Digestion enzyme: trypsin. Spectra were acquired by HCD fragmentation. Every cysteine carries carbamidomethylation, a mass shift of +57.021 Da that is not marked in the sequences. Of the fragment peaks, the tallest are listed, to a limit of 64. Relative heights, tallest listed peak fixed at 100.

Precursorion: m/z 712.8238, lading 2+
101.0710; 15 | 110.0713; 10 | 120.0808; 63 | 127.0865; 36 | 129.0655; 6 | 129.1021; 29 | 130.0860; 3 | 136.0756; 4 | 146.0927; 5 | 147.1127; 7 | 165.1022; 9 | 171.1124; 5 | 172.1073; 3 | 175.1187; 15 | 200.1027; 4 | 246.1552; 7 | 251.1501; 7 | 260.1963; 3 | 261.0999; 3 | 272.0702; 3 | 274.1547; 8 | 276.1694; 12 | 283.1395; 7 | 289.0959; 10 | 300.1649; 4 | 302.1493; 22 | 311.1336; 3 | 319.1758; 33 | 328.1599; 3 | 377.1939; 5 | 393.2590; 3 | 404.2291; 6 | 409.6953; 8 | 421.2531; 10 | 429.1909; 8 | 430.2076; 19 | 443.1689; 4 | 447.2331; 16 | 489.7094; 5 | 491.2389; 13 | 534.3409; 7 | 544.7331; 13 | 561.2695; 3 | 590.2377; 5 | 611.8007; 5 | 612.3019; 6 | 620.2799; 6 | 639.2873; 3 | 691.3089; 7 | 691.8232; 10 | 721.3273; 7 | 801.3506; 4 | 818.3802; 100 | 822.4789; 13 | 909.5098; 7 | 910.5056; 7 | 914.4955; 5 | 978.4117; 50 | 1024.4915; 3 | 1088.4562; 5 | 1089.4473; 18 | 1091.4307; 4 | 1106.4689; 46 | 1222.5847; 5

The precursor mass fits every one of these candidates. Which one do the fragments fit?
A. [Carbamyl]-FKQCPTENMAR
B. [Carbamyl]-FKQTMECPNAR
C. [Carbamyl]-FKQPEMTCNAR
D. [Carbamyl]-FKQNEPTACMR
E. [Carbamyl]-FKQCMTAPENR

A
For the b and y ions, the match counts are 13 for A, 7 for B, 7 for C, 7 for D and 8 for E.

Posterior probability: 0.98
Matched peaks: 818.3802 -> y7, 120.0808 -> F immonium, 978.4117 -> y8, 1106.4689 -> y9, 319.1758 -> b2, 302.1493 -> b2-NH3, 430.2076 -> b3-NH3, 1089.4473 -> y9-NH3, 447.2331 -> b3, 101.0710 -> Q immonium, 175.1187 -> y1, 544.7331 -> y9-H2O++, 491.2389 -> y4, 289.0959 -> int. QC, 409.6953 -> y7++, 721.3273 -> y6, 246.1552 -> y2, 620.2799 -> y5, 1088.4562 -> y9-H2O, 489.7094 -> y8++, 377.1939 -> y3, 590.2377 -> b4-NH3, 801.3506 -> y7-NH3, 261.0999 -> int. QC-CO